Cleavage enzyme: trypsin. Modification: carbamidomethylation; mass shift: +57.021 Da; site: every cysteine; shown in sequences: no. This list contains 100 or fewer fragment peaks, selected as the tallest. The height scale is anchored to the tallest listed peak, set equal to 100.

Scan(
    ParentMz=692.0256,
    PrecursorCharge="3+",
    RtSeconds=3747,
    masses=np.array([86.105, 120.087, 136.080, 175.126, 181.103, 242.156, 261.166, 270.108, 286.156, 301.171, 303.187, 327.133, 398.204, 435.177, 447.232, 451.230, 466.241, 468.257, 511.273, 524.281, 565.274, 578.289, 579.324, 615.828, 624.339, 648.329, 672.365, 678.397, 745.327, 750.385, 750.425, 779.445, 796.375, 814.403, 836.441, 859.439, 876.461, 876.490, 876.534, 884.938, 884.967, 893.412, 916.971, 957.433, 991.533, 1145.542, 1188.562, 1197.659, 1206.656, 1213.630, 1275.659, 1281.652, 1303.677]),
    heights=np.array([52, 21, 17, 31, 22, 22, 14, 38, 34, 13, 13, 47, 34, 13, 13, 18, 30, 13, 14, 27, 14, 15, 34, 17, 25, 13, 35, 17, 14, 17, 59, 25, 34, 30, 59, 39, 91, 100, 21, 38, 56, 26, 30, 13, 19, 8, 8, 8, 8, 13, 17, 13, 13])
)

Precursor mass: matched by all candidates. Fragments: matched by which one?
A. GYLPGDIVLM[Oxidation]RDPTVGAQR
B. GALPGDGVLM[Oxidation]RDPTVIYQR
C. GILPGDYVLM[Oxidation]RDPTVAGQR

B, sequence GALPGDGVLM[Oxidation]RDPTVIYQR.

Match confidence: confident
Annotated peaks:
mz,ion
175.126,y1
242.156,b3
270.108,int. PGD
286.156,y2-NH3
303.187,y2
327.133,int. PGDG
466.241,y3
511.273,b6
579.324,y4
648.329,b13^2+
678.397,y5
779.445,y6
859.439,y7-NH3
876.490,y7
884.967,y16-CH4SO^2+
916.971,y16^2+
991.533,y8